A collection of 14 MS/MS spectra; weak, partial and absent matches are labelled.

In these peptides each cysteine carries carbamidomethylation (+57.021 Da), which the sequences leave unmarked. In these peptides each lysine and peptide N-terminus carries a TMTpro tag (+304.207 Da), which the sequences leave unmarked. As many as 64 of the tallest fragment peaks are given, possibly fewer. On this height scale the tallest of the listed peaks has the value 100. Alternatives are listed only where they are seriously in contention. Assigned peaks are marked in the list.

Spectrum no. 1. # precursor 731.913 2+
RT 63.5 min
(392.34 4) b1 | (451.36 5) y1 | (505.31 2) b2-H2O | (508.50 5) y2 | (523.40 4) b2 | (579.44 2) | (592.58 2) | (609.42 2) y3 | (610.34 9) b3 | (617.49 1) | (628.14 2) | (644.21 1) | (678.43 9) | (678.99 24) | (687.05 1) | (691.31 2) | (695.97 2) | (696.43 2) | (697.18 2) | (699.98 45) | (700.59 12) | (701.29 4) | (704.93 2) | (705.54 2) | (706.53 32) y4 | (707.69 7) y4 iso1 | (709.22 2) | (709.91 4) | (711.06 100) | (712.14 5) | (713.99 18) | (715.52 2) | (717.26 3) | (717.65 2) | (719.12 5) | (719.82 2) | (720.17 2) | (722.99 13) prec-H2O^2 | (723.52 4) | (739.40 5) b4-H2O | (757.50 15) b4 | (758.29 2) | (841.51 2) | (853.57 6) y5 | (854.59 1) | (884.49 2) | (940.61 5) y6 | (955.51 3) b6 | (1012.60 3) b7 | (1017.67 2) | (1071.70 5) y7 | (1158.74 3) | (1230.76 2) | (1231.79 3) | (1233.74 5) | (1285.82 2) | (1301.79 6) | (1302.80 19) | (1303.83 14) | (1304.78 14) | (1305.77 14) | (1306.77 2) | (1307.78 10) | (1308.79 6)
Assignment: SMSFPTGK, probability 99%

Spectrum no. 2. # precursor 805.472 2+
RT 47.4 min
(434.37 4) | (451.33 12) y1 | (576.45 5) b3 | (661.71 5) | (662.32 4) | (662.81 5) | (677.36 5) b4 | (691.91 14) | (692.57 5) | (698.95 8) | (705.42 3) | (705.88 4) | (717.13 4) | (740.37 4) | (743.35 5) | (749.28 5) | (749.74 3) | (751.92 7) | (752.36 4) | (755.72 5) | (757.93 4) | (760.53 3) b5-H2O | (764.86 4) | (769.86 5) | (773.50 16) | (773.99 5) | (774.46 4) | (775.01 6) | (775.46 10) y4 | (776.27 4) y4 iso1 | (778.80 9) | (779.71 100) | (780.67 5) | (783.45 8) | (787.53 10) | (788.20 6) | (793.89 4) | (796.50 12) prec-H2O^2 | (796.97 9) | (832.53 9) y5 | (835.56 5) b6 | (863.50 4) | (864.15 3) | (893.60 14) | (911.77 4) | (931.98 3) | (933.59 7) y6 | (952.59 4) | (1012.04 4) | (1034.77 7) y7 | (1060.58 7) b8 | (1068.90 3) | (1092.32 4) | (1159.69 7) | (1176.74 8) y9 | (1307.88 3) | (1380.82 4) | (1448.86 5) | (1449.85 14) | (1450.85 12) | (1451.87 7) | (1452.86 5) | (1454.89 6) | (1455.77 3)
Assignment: EAATTGPQVK, probability 99%

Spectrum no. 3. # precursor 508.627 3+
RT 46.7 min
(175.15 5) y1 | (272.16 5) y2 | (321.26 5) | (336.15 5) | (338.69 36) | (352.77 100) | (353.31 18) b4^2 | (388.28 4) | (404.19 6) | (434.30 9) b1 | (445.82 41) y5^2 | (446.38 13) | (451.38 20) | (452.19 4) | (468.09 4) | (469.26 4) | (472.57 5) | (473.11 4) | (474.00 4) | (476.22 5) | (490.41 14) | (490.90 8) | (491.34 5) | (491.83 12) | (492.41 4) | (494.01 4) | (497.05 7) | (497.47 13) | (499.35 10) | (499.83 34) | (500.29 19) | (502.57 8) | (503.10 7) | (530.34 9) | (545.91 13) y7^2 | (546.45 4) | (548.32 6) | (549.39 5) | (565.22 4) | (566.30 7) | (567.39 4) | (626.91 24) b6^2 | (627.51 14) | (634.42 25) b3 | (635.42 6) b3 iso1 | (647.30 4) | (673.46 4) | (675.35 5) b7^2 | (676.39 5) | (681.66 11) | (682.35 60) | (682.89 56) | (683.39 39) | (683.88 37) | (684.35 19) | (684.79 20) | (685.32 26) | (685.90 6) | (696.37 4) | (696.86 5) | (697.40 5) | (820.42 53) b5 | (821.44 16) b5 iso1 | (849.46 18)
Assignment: EAEADKPR, probability 90%

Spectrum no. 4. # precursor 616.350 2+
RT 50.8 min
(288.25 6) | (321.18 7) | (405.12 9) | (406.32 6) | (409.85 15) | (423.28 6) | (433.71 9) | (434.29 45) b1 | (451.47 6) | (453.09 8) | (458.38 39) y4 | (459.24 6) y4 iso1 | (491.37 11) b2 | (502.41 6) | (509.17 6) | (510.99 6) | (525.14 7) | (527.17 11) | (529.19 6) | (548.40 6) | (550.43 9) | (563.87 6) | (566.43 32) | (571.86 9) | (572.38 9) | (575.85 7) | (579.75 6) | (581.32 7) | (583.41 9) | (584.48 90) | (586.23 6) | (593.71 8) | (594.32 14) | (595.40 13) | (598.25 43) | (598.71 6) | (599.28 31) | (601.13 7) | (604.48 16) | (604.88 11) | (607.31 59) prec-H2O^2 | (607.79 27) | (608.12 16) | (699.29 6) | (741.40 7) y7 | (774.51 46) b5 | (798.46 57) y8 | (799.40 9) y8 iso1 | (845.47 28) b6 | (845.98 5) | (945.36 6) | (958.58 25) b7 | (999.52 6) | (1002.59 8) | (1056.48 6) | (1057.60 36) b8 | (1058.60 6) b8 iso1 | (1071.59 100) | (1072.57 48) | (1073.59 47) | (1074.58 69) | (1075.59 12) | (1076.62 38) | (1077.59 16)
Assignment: EGPGEAIVR, probability 99%

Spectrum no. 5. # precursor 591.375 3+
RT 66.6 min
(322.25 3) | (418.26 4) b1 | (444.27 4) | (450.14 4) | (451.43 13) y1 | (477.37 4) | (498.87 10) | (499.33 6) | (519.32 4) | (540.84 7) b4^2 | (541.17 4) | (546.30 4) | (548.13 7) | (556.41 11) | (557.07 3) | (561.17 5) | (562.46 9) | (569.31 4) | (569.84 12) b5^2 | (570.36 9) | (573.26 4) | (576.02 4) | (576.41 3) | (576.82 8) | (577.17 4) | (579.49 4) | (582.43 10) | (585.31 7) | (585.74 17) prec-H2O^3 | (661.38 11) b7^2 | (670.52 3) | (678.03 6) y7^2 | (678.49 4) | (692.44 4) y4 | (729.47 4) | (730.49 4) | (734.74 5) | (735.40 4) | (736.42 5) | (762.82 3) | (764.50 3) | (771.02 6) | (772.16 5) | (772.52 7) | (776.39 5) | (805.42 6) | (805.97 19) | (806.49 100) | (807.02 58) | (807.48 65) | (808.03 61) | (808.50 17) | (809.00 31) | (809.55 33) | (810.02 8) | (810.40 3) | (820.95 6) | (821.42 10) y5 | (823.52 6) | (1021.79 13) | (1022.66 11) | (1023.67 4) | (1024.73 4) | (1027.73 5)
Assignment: LKTEGPSK, probability 65% / QIDDLKK, probability 10%

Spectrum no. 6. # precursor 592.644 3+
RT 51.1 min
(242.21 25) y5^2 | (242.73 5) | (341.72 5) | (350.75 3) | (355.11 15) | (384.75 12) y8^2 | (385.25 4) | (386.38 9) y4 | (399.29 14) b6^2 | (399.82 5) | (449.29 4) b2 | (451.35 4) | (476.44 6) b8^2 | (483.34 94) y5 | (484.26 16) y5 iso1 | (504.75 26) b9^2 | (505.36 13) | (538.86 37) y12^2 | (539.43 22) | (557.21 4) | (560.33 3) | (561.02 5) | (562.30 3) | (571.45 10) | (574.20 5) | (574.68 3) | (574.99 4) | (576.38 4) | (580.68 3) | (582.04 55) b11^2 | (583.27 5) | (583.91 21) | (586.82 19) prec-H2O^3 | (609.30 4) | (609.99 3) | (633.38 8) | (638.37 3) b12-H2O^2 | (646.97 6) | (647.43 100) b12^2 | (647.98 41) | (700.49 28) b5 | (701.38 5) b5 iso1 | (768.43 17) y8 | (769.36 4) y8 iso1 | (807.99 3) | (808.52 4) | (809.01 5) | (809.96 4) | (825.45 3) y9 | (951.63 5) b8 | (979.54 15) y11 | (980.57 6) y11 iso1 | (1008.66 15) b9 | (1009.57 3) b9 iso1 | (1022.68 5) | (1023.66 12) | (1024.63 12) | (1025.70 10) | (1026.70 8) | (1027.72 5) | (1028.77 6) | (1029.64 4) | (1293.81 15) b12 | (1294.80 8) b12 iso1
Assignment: SGPPGPPGGPGMPPGGR, probability 90%

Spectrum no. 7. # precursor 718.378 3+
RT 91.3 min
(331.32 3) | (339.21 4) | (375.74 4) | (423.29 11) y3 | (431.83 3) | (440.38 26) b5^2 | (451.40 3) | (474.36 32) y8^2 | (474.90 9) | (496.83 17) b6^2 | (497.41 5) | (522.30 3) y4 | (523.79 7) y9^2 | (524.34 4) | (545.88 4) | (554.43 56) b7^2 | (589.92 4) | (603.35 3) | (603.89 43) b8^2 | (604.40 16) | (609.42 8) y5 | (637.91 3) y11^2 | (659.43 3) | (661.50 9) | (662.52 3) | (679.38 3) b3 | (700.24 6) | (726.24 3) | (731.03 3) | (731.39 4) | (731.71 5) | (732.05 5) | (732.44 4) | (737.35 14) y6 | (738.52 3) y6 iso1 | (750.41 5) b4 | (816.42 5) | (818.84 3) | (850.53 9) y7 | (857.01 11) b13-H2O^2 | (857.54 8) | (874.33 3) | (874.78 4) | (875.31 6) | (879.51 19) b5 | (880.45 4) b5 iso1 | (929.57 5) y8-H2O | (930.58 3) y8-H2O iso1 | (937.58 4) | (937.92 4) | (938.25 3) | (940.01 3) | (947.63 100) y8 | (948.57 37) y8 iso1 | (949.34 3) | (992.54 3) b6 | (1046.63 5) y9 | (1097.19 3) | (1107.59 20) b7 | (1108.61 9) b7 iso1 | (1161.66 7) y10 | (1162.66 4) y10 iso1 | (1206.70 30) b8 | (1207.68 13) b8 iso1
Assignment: MENAELDVPIQSVFTR, probability 99%

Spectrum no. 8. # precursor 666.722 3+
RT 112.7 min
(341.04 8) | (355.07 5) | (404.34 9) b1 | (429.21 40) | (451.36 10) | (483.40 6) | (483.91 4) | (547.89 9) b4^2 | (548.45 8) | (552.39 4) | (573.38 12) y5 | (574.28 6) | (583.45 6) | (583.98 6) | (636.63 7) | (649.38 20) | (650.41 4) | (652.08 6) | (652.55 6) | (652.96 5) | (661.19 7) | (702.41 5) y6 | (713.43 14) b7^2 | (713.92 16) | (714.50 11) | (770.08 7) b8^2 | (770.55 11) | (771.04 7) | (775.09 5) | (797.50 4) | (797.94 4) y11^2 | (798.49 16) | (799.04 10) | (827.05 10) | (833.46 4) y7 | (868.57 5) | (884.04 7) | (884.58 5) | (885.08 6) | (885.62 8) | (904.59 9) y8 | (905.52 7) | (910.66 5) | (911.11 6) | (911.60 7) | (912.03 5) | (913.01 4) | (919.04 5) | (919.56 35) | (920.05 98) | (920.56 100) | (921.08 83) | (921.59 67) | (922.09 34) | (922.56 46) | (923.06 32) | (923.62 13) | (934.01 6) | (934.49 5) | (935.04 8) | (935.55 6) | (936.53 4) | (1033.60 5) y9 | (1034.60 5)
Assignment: VKEEAMEILTAR, probability 90%

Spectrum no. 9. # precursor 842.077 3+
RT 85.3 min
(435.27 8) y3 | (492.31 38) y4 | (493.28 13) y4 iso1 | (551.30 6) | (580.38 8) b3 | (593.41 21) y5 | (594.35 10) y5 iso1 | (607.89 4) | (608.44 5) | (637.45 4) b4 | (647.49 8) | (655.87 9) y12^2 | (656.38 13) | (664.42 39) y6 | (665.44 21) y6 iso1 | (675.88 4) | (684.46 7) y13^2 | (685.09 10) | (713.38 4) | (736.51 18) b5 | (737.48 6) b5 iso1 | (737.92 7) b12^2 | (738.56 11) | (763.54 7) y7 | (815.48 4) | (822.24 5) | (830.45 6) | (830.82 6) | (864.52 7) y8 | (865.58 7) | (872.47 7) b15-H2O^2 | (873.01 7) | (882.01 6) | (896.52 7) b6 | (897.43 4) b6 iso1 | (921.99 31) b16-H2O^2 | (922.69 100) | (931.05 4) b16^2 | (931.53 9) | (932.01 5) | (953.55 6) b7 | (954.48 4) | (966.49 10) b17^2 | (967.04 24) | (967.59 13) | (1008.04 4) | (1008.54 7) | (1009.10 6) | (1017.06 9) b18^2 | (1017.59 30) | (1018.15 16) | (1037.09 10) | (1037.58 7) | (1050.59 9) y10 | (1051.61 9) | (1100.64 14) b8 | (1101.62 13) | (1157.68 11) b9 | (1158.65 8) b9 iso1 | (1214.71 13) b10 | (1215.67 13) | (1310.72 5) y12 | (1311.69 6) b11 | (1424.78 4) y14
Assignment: GFAGVCGFGGPYGETVATGPYR, probability 99%

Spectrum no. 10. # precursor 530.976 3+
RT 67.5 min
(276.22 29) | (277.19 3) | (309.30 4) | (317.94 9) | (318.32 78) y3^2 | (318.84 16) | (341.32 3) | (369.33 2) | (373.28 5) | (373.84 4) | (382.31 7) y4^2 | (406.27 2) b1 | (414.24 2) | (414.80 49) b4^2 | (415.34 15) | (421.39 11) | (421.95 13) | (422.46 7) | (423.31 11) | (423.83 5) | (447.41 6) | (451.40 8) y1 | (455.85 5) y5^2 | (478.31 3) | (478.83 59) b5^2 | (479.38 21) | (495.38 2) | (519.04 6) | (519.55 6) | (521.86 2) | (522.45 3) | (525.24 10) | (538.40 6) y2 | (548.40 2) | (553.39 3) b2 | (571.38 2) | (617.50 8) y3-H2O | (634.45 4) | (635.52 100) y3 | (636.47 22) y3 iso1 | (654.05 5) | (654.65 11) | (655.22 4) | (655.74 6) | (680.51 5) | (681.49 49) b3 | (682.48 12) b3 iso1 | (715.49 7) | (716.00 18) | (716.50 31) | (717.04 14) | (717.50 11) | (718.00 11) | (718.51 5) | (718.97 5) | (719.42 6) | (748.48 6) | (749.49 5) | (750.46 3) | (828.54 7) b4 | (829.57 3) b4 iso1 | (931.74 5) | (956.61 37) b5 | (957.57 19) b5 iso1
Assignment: TFQFQPSK, probability 99%

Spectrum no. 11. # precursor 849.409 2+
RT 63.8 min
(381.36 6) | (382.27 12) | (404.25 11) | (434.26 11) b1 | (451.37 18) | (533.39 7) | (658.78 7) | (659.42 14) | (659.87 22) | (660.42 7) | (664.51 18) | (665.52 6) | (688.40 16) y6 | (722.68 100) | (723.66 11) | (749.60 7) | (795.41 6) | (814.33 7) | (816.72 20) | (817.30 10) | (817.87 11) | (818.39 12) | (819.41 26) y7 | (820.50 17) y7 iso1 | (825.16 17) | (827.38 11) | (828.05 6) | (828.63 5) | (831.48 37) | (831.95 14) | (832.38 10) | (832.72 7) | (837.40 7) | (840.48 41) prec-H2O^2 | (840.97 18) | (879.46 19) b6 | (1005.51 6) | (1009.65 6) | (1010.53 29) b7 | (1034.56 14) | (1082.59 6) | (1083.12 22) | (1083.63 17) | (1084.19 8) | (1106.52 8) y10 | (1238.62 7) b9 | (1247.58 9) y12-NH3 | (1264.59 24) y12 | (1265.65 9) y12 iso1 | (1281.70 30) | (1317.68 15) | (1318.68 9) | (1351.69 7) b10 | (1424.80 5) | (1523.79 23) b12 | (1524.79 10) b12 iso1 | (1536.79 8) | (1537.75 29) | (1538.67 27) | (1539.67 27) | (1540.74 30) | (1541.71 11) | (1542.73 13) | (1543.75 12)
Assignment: EGTGTEMPMIGDR, probability 99%

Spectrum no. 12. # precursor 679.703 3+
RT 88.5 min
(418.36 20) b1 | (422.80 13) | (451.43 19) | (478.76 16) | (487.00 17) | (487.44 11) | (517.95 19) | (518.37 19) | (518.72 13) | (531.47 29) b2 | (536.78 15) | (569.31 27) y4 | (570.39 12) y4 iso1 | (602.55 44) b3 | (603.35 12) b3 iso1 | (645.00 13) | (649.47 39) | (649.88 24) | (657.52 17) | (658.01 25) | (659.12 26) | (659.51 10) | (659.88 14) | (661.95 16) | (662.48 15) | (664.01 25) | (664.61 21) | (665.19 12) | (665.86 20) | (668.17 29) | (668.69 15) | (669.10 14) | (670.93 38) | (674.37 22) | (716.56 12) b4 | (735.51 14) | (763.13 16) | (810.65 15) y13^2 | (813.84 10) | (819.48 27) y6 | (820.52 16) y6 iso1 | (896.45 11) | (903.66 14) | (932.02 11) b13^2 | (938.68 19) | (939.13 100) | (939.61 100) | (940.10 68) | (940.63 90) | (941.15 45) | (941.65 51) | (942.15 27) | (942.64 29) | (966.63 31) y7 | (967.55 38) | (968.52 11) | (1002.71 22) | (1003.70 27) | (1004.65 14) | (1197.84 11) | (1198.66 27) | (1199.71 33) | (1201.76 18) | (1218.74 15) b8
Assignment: LLANQQVFHISCFR, probability 90%

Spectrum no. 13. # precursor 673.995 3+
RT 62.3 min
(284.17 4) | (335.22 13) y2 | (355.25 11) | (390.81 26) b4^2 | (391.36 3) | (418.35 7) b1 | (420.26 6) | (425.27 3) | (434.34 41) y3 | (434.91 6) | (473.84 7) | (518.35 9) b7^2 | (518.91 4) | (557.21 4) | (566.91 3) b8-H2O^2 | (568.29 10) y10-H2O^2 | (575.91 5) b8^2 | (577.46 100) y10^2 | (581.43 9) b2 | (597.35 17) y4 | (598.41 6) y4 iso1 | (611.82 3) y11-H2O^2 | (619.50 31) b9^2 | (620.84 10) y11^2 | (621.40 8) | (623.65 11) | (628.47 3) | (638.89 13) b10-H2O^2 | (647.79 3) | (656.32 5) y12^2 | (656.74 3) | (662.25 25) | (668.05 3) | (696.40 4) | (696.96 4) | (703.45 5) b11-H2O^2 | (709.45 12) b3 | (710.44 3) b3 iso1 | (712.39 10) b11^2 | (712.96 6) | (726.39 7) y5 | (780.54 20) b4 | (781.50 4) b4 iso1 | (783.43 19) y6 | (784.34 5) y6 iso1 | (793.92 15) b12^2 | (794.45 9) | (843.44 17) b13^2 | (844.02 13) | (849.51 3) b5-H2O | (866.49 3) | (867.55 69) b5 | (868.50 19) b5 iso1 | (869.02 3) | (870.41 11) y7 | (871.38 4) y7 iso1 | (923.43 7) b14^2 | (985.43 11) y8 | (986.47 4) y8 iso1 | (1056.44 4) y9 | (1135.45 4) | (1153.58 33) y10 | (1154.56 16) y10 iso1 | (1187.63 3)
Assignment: LYQASPADSGEYVCR, probability 99%

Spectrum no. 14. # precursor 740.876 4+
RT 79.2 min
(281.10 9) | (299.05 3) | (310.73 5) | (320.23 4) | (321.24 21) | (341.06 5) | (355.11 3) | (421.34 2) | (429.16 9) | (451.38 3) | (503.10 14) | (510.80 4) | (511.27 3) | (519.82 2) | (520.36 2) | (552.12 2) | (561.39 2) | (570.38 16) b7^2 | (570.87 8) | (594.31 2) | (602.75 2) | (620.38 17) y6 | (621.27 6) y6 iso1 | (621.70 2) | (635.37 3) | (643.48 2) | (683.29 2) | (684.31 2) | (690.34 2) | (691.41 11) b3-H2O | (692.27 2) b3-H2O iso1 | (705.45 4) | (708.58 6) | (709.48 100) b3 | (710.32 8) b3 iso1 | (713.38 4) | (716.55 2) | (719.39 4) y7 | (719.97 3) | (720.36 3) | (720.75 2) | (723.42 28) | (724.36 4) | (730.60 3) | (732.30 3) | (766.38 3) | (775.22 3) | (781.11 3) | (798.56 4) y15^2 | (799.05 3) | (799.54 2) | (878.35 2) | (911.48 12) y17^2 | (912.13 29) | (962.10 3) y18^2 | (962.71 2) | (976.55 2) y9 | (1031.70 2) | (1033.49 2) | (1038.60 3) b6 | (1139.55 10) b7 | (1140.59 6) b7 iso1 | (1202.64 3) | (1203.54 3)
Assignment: EQFDTLTPEPPVDPNQEVPPGPPR, probability 90%

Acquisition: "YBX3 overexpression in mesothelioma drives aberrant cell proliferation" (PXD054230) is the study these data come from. The sample comes from Homo sapiens. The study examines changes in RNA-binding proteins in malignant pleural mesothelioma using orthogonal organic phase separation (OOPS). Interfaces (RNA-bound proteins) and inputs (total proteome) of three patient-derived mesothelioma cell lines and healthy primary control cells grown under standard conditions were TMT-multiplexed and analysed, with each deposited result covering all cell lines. Experimental condition: material: cultured cells; extract: OOPS interface (RNA-bound proteins); mixed conditions: mesothelioma patient-derived cell lines 7T, 8T, 13T and healthy primary control cells. The protease used was trypsin. Which instrument and fragmentation? Orbitrap Fusion Lumos and CID. Expect fragment mass errors of up to 0.5 m/z.